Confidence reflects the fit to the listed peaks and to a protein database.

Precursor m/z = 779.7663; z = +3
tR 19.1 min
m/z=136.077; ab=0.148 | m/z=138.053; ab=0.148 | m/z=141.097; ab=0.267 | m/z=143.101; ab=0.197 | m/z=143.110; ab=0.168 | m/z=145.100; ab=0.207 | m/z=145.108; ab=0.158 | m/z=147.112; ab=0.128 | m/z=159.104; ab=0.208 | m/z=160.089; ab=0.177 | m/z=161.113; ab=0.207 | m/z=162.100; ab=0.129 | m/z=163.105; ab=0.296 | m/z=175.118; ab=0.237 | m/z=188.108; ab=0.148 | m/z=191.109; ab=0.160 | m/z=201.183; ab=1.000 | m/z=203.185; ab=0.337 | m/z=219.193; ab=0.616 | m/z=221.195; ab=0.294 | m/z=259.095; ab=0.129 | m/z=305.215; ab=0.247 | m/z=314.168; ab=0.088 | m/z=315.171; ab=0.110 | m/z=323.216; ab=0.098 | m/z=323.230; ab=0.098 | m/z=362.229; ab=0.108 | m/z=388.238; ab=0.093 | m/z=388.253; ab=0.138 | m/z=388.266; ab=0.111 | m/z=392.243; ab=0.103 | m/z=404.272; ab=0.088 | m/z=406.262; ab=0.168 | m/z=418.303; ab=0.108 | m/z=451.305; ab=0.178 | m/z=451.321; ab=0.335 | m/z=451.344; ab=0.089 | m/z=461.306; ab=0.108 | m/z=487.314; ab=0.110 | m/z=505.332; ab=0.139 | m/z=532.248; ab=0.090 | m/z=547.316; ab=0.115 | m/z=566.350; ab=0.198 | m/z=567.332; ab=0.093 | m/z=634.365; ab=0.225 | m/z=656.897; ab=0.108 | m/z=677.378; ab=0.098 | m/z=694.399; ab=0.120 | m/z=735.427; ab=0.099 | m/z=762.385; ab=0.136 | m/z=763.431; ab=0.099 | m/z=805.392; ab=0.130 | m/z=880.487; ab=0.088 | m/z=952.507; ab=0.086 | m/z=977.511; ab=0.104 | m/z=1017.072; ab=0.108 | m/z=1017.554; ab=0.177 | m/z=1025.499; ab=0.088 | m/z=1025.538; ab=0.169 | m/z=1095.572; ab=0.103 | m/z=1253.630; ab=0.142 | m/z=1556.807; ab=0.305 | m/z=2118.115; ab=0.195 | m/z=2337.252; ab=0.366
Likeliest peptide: (itraq8)-TVEEFDK(itraq8)WQDK(itraq8) - probable
Molecular formula: C85[13C]21H165N24[15N]3O31
Calculated monoisotopic mass: 2336.2780 Da
Precursor error: -0.4 ppm
Matched intensity: 17%
Cleavages seen: 8 of 10
Order not fixed by the main ion series: E4-D6
Ions assigned: intact tag at 305.215, b1 at 406.262, y1 at 451.321, b2-H2O at 487.314, b2 at 505.332, y2 at 566.350, b3 at 634.365, y5++ at 656.897, y3-NH3 at 677.378, y3 at 694.399, y4 at 880.487, b6 at 1025.499

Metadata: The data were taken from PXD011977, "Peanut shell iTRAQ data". Source species: Arachis hypogaea. Peptides were generated by digestion with trypsin. The data come from TripleTOF 5600.